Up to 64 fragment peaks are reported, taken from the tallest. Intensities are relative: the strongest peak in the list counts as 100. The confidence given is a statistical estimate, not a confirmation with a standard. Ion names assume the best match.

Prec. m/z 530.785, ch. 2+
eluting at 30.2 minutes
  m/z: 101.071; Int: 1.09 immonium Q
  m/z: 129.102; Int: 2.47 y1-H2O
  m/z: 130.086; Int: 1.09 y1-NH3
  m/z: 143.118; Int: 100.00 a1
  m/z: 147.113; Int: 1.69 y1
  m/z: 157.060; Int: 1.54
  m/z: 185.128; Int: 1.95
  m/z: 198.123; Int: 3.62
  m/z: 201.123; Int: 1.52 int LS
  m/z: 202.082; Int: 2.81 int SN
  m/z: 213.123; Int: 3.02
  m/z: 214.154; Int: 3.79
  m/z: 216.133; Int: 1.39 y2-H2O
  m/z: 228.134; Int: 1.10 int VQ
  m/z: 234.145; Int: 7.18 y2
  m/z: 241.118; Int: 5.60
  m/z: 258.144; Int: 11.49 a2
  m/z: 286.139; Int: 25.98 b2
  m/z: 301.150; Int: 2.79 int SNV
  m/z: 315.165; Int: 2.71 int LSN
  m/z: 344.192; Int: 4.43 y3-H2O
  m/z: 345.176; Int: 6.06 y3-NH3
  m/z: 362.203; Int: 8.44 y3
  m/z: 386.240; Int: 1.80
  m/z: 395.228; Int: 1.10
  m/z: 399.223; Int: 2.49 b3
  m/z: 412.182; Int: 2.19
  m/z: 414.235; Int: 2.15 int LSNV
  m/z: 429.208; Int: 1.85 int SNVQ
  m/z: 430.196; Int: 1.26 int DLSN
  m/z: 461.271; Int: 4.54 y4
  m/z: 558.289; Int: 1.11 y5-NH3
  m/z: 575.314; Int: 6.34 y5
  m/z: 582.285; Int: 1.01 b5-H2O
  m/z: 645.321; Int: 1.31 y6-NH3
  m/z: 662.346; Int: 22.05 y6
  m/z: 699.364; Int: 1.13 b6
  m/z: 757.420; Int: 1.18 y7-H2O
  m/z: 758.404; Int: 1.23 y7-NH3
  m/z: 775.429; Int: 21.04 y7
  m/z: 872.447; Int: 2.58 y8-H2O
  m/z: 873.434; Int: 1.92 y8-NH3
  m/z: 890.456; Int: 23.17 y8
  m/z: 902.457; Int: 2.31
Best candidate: (cam)-LDLSNVQSK (leaning, 80%) / none of these (doubtful, 20%)
Precursor neutral mass: 1059.555 Da

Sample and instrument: Species: Homo sapiens. Conditions of this sample: material: recombinant tau 0N4R protein; genotype: wild type tau; treatment: PKA then SAPK4 phosphorylation. The proteins underwent trypsin digestion. Measured on Q Exactive.